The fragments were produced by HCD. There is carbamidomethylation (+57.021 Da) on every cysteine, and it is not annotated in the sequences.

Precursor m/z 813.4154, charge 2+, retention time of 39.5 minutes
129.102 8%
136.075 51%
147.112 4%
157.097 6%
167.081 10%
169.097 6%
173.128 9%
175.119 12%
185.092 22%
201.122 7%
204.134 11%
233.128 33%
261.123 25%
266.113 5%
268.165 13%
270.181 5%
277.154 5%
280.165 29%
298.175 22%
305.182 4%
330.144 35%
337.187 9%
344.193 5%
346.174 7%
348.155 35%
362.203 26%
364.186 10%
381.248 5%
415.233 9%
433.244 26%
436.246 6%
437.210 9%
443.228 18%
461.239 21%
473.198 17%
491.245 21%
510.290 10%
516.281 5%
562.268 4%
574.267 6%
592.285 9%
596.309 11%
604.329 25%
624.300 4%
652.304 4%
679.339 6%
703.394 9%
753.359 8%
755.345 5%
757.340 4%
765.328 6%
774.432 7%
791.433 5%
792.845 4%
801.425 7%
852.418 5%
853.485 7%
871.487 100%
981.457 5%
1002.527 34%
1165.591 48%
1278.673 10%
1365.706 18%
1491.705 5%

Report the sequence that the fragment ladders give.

The precursor's neutral mass is 1624.816 Da, given m/z 813.4154 and charge 2+.

y ions, from the C-terminus, starting at water plus a proton (19.018):
y1 147.112: +128.094 = K
y2 204.134: +57.022 = G
y3 305.182: +101.048 = T
y4 362.203: +57.021 = G
y5 491.245: +129.042 = E
y6 604.329: +113.084 = L/I
y7 703.394: +99.065 = V
y8 774.432: +71.038 = A
y9 871.487: +97.055 = P
y10 1002.527: +131.040 = M
y11 1165.591: +163.064 = Y
y12 1278.673: +113.082 = L/I
y13 1365.706: +87.033 = S
Difference between MH+ and the last y ion: 260.12 = a mass that would fit L/I + M(+15.99), or P + Y

b series | from N-terminus | start H+ (1.007):
b2 261.123: +260.116 = a mass that would fit L/I + M(+15.99), or P + Y
b3 348.155: +87.032 = S
b4 461.239: +113.084 = L/I
b5 624.300: +163.061 = Y
b6 755.345: +131.045 = M

Putting the steps together: [260.116 Da]SLYMPAVLEGTGK. This is not a full sequence. L is written for L/I.

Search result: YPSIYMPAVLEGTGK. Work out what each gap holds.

260.116: YP, 260.116 by calculation
The peptide's calculated mass is 1624.817 Da.

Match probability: 0.99
Peaks accounted for: 129.102 y1-H2O | 136.075 imm. Y | 147.112 y1 | 157.097 int PS-CO | 167.081 int PS-H2O | 169.097 int PA | 173.128 int SI-CO | 185.092 int PS | 201.122 int SI | 204.134 y2 | 233.128 a2 | 261.123 b2 | 268.165 int PAV | 277.154 int IY | 280.165 int PSI-H2O | 298.175 int PSI | 305.182 y3 | 330.144 b3-H2O | 344.193 y4-H2O | 346.174 int SIY-H2O | 348.155 b3 | 362.203 y4 | 364.186 int SIY | 381.248 int PAVL | 433.244 a4 | 436.246 y9++ | 443.228 b4-H2O | 461.239 b4 | 491.245 y5 | 510.290 int PAVLE | 596.309 a5 | 604.329 y6 | 624.300 b5 | 703.394 y7 | 755.345 b6 | 774.432 y8 | 871.487 y9 | 1002.527 y10 | 1165.591 y11 | 1278.673 y12 | 1365.706 y13